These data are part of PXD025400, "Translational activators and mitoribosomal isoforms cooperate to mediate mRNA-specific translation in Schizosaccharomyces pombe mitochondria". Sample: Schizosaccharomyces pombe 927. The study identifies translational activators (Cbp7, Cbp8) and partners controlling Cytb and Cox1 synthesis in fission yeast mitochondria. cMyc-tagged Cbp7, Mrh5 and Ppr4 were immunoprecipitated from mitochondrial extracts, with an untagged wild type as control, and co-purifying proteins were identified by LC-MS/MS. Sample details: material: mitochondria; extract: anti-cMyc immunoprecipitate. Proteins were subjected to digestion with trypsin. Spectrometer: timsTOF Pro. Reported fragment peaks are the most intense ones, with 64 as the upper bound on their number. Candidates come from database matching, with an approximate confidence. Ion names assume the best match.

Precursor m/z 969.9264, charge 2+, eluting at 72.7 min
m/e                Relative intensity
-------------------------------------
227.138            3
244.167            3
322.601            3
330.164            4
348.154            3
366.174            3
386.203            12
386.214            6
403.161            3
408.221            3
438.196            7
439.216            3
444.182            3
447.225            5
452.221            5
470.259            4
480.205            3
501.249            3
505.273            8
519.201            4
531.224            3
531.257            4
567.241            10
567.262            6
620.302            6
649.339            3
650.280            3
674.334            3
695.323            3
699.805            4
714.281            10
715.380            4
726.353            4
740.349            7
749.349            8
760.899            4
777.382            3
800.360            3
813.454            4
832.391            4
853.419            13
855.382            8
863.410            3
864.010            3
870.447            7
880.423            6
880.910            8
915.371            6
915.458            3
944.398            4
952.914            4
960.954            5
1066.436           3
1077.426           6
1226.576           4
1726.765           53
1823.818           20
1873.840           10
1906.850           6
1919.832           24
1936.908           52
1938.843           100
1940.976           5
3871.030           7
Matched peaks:
244.167 y2 +PK
505.273 y4 +FN
620.302 y5 +D
749.349 y6 +E
1726.765 y14
1823.818 y15 +P
438.196 b4
567.241 b5 +E
714.281 b6 +M(ox)
1077.426 b9 +AEY
227.138 y2-NH3
855.382 y14-NH3++
650.280 b6-CH4SO
1938.843 p
Suggested sequence: DPPQEM(ox)AEYLEDFNPK (prob. 99%)
Molecular formula: C85H123N19O31S
Theoretical neutral mass: 1937.8353 Da
Precursor error: +1.5 ppm
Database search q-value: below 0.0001
Order not shown by the fragments: P3-Q4, A7-Y9, F13-N14, P15-K16